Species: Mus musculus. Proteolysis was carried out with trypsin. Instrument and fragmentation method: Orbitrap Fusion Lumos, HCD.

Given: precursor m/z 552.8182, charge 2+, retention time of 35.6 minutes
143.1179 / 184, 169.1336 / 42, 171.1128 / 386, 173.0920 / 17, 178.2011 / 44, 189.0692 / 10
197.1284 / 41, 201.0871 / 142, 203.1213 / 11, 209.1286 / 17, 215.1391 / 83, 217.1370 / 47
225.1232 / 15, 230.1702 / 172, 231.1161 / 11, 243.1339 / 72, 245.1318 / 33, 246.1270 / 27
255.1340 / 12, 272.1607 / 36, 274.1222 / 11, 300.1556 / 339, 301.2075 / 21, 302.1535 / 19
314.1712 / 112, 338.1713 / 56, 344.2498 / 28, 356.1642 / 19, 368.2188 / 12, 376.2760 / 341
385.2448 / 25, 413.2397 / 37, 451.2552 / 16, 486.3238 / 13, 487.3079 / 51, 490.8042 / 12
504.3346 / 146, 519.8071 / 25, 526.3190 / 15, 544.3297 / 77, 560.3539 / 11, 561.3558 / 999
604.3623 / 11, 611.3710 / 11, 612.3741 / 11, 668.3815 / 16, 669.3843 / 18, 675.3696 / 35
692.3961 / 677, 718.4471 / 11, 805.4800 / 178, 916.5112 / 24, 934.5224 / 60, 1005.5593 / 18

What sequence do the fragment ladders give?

Precursor m/z 552.8182 at 2+ works out to 1103.622 Da neutral mass.

y series, read from the C-terminus, beginning at water plus a proton (19.018):
y1 376.2760: +357.2582 = K(+229.16)
y2 504.3346: +128.0586 = Q
y3 561.3558: +57.0212 = G
y4 692.3961: +131.0403 = M
y5 805.4800: +113.0839 = L/I
y6 934.5224: +129.0424 = E
y7 1005.5593: +71.0369 = A
Taking the last y ion from MH+ leaves 99.07 = V

Series: b; read from: N-terminus; start: a proton (1.007):
b2 171.1128: +170.1055 = tentatively A + V, or G + L/I, order unknown
b3 300.1556: +129.0428 = E
b4 413.2397: +113.0841 = L/I

VAELMGQK(+229.16), calculated mass 1103.621 Da, is the peptide that was matched. These steps cannot tell L from I.

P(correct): 0.99
Explained peaks: 143.1179 [a(2)]; 171.1128 [b(2)]; 173.0920 [internal AE-CO]; 189.0692 [internal MG]; 201.0871 [internal AE]; 215.1391 [internal EL-CO]; 217.1370 [internal LM-CO]; 225.1232 [internal EL-H2O]; 230.1702 [tag ion]; 243.1339 [internal EL]; 245.1318 [internal LM]; 272.1607 [a(3)]; 300.1556 [b(3)]; 302.1535 [internal LMG]; 314.1712 [internal AEL]; 376.2760 [y(1)]; 385.2448 [a(4)]; 413.2397 [b(4)]; 486.3238 [y(2)-H2O]; 487.3079 [y(2)-NH3]; 504.3346 [y(2)]; 544.3297 [y(3)-NH3]; 561.3558 [y(3)]; 675.3696 [y(4)-NH3]; 692.3961 [y(4)]; 805.4800 [y(5)]; 916.5112 [y(6)-H2O]; 934.5224 [y(6)]; 1005.5593 [y(7)]